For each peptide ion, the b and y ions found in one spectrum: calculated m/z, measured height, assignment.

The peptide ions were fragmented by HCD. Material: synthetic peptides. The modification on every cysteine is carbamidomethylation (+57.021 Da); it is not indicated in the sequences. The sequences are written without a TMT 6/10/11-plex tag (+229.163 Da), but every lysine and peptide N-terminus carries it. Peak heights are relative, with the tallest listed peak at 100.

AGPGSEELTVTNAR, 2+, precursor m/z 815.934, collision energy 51
175.119 100 y1
246.156 27 y2
301.207 99 b1
358.229 68 b2
360.199 13 y3
455.282 4 b3
461.247 11 y4
512.303 35 b4
560.315 6 y5
599.335 34 b5
661.363 4 y6
728.378 49 b6
774.447 4 y7
857.420 41 b7
903.489 2 y8
970.504 4 b8
1071.552 1 b9

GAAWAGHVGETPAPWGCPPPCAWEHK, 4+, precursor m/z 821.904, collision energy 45
257.171 5 y2^2+
287.192 6 b1
358.229 14 b2
376.276 54 y1
429.266 35 b3
440.735 53 b7^2+
490.269 15 b8^2+
513.335 42 y2
518.780 14 b9^2+
530.266 3 y6^2+
578.792 9 y7^2+
583.301 17 b10^2+
615.345 35 b4
627.319 19 y8^2+
633.825 14 b11^2+
642.377 19 y3
675.845 2 y9^2+
682.351 5 b12^2+
686.382 37 b5
717.870 7 b13^2+
743.404 100 b6
828.457 11 y4
880.463 18 b7
899.494 9 y5
979.531 6 b8
1036.553 2 b9
1059.524 5 y6
1060.506 3 y16^2+
1156.577 10 y7
1165.595 4 b10
1253.630 7 y8
1350.683 3 y9

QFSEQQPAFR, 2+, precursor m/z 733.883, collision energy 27
175.119 66 y1
322.187 8 y2
358.229 100 b1
393.224 2 y3
490.277 51 y4
505.297 38 b2
592.329 20 b3
618.336 14 y5
721.372 61 b4
746.394 48 y6
849.430 37 b5
875.437 14 y7
962.469 40 y8
977.489 95 b6
1074.542 2 b7
1109.537 77 y9
1145.579 22 b8
1292.647 25 b9

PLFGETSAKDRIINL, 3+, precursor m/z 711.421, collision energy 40
132.102 9 y1
246.145 19 y2
327.223 9 b1
359.229 3 y3
440.307 100 b2
550.853 6 y7^2+
586.372 7 y8^2+
587.375 53 b3
628.414 100 y5
629.888 6 y9^2+
644.397 52 b4
680.411 20 y10^2+
695.411 13 b9^2+
743.441 12 y6
752.924 51 b10^2+
773.440 72 b5
846.978 30 y13^2+
874.487 16 b6
887.517 11 b12^2+
903.520 11 y14^2+
961.519 12 b7
1032.556 6 b8
1171.736 6 y8
1258.768 8 y9
1359.816 10 y10
1545.880 15 y12
1692.948 10 y13

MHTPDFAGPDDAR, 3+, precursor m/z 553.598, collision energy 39
175.119 15 y1
246.156 100 y2
249.638 20 b2^2+
287.135 14 y5^2+
300.162 23 b3^2+
315.646 3 y6^2+
348.689 2 b4^2+
361.183 9 y3
361.211 33 b1
406.202 42 b5^2+
476.210 11 y4
479.736 6 b6^2+
498.270 57 b2
515.255 2 b7^2+
530.738 2 y10^2+
543.766 1 b8^2+
573.263 20 y5
599.317 34 b3
630.284 56 y6
701.321 33 y7
811.397 11 b5
848.390 22 y8
958.465 1 b6
963.417 10 y9
1060.469 7 y10

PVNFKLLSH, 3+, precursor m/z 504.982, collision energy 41
156.077 90 y1
243.109 34 y2
327.223 1 b1
356.193 3 y3
426.291 15 b2
469.277 1 y4
522.834 100 b5^2+
540.334 27 b3
579.376 50 b6^2+
635.918 19 b7^2+
679.434 7 b8^2+
687.403 5 b4